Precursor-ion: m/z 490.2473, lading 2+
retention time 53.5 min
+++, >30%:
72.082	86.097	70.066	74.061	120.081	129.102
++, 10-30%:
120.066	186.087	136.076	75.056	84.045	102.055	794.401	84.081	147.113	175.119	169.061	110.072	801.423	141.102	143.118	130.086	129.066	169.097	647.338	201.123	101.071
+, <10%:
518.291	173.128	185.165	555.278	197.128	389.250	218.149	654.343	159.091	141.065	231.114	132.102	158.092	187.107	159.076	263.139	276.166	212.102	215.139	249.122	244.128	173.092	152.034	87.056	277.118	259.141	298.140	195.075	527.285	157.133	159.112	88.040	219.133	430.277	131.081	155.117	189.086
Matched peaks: L/I immonium = 86.10, T immonium = 74.06, F immonium = 120.08, b2 = 186.09, E-H2O immonium = 84.05, E immonium = 102.06, y6 = 794.40, y1 = 175.12, b2-NH3 = 169.06, y5 = 647.34, Q immonium = 101.07, y4 = 518.29, y3 = 389.25, a2 = 158.09, y2 = 276.17, y2-NH3 = 259.14
Matches:
1. GQFEEITR: 0.99
Mods: none
Formula: C42H66N12O15
Share of listed intensity explained: 38%
Cleavages seen: 6 of 7
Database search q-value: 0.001
Protein match: Chondroitin sulfate proteoglycan 4 isoform X1 (cspg4, A0AC58IX25)
Position in protein: 1629-1636
Species: Danio rerio
Precursor neutral mass: 978.480 Da

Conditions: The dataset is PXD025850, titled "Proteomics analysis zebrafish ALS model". Organism(s): Danio rerio. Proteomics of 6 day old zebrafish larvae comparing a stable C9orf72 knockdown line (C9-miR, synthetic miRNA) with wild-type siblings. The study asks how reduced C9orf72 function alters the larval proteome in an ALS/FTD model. Sample conditions: material: whole larvae; time: 6 days post fertilization. Proteolysis: trypsin. The instrument was Q Exactive.